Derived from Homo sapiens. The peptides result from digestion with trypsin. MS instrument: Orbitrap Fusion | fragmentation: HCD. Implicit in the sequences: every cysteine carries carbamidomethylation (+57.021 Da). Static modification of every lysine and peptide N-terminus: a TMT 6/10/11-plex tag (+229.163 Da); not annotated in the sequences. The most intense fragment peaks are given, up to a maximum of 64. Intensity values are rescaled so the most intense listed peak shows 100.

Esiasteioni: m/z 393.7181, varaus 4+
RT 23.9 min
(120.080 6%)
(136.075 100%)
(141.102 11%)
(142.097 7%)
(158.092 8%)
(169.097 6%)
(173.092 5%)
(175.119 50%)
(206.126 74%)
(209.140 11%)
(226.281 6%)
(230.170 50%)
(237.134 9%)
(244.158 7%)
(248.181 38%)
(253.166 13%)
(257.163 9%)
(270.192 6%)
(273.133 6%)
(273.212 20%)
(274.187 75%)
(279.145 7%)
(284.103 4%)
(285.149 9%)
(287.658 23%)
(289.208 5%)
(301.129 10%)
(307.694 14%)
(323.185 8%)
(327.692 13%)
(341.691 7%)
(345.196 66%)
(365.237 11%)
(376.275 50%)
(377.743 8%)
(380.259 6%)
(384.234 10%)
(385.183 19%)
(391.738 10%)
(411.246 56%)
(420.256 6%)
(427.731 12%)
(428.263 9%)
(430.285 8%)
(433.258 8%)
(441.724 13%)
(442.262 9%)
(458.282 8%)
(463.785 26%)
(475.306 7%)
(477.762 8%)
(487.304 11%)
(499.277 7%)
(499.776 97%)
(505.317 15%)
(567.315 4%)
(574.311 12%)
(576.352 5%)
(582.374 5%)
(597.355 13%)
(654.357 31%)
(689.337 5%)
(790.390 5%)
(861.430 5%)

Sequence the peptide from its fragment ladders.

For precursor m/z 393.7181 and charge 4+: neutral mass 1570.843 Da.

Here is the y series, read from the C-terminus and starting from water plus a proton (19.018):
y1 175.119: +156.101 = R
y2 274.187: +99.068 = V
y3 411.246: +137.059 = H
y4 574.311: +163.065 = Y
y5 689.337: +115.026 = D
y6 790.390: +101.053 = T
Interval from the last y ion to the full peptide (MH+): 781.46 = residues left unassigned

b series, read from the N-terminus, starting from a proton (1.007):
b1 345.196: +344.189 = D with the terminal +229.16
b2 458.282: +113.086 = L/I

Between the cleavages of b 458.282 and y 790.390, by the precursor mass: 324.19 = residues left unassigned

Result: DL[gap 324.19]TDYHVR, incomplete where a mass is shown. L stands for leucine or isoleucine, which have the same mass.

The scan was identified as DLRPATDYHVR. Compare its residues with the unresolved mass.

RPA accounts for the 324.19 gap (calc. 324.191).
Its calculated mass is 1570.842 Da, and the precursor gives 1570.843.

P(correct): 99%
Peak assignments: 175.12 y1; 274.19 y2; 411.25 y3; 206.13 y3²⁺; 574.31 y4; 287.66 y4²⁺; 689.34 y5; 790.39 y6; 345.20 b1; 458.28 b2; 307.69 b3²⁺; 391.74 b5²⁺; 442.26 b6²⁺; 499.78 b7²⁺; 158.09 y1-NH3; 257.16 y2-NH3; 279.15 y4-NH3²⁺; 597.36 b3-NH3; 433.26 b6-H2O²⁺; 430.29 a2; 141.10 int. PA-CO; 169.10 int. PA; 173.09 int. AT; 209.14 int. HV-CO; 237.13 int. HV; 270.19 int. LR; 273.13 int. YH-CO; 301.13 int. YH; 136.08 immonium Y; 230.17 cleaved tag